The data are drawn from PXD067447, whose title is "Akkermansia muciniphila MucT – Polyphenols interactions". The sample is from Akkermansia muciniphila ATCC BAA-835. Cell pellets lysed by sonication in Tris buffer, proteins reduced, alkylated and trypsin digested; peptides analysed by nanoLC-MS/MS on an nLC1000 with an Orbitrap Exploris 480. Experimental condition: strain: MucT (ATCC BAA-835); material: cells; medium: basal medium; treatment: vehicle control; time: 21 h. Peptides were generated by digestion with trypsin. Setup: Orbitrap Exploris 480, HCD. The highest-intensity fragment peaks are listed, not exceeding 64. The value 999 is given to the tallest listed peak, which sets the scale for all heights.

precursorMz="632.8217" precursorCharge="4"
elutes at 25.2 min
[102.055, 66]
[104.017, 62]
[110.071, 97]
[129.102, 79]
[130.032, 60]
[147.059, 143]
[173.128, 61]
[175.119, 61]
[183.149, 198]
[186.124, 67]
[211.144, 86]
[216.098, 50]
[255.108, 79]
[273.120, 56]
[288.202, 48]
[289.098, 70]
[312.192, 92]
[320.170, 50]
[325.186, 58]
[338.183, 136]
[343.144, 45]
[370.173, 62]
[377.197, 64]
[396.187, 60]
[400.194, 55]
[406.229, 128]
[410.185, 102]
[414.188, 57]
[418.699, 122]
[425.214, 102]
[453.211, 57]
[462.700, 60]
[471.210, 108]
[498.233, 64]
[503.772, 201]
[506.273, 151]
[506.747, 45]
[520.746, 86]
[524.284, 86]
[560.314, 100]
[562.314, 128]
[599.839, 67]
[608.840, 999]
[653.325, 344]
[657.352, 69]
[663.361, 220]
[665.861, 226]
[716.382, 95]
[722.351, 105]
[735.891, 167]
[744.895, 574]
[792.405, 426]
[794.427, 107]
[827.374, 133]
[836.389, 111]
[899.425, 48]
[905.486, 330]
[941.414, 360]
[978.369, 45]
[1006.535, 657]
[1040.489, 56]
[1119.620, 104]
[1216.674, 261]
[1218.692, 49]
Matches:
1) SIHSVEC(pam)NVGTNPITIETGKMAR (confidence 0.90)
Elemental formula: C105H178N32O36S2 | Calculated monoisotopic mass: 2527.2523 Da | Precursor error: +2.1 ppm | Bond coverage: 18 of 22 | From protein: Polyribonucleotide nucleotidyltransferase (pnp, B2UNA9) | Protein positions: 2-24 | Order not fixed by the main ion series: S1-H3, G19-K20, M21-A22
Annotated peaks: 102.055 = imm E, 110.071 = imm H, 173.128 = a2, 175.119 = y1, 183.149 = internal PI-CO, 186.124 = internal GK, 211.144 = internal PI, 216.098 = internal TN, 255.108 = internal GTN-H2O, 273.120 = internal GTN, 289.098 = internal C(pam)N, 312.192 = internal PIT, 320.170 = b3-H2O, 325.186 = internal NPI, 338.183 = b3, 370.173 = internal GTNP, 377.197 = y3, 406.229 = y11^3, 414.188 = b7^2, 425.214 = b4, 453.211 = internal HSVE, 462.700 = b8-NH3^2, 471.210 = b8^2, 503.772 = y9^2, 506.273 = b5-H2O, 520.746 = b9^2, 524.284 = b5, 560.314 = y10^2, 562.314 = y5, 599.839 = y11-H2O^2, 608.840 = y11^2, 653.325 = b6, 657.352 = y12-NH3^2, 663.361 = y6, 665.861 = y12^2, 716.382 = y13^2, 735.891 = y14-H2O^2, 744.895 = y14^2, 792.405 = y7, 794.427 = y15^2, 827.374 = b7, 905.486 = y8, 941.414 = b8, 1006.535 = y9, 1040.489 = b9, 1119.620 = y10, 1216.674 = y11